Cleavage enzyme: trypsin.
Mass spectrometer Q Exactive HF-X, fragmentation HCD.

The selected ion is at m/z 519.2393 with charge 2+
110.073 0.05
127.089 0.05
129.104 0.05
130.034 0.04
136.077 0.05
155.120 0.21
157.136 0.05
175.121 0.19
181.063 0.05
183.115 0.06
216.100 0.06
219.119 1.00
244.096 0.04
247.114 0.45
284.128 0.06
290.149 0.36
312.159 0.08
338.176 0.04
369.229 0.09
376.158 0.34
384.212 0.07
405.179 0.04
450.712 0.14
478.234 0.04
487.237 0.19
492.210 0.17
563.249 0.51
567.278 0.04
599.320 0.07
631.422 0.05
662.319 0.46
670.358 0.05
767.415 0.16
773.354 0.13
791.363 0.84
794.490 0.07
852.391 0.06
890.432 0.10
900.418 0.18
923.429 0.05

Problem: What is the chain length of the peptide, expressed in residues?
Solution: Residues: 9.

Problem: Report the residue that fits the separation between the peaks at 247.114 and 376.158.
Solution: Difference 129.044, in line with glutamate (E) (residue mass 129.043).

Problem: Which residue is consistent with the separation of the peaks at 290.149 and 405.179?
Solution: gap=115.030; residue=aspartate (D); residue mass=115.027

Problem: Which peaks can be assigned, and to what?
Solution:
y1 +R 175.121
y2 +D 290.149
y3 +D 405.179
y4 +S 492.210
y5 +A 563.249
y6 +V 662.319
y7 +E 791.363
y8 +V 890.432
b2 +M[Oxidation]V 247.114
b3 +E 376.158
y7-H2O 773.354
b2-CH4SO 183.115
b3-CH4SO 312.159
a2 219.119
parent-CH4SO^2 487.237

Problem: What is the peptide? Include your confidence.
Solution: M[Oxidation]VEVASDDR, probability 0.99

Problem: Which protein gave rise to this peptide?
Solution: PTS system mannose-specific EIIAB component (KII88_09040, A0AB35G189, Leuconostoc gelidum), residues 218 to 226; it is shared, with other genes numbering 2.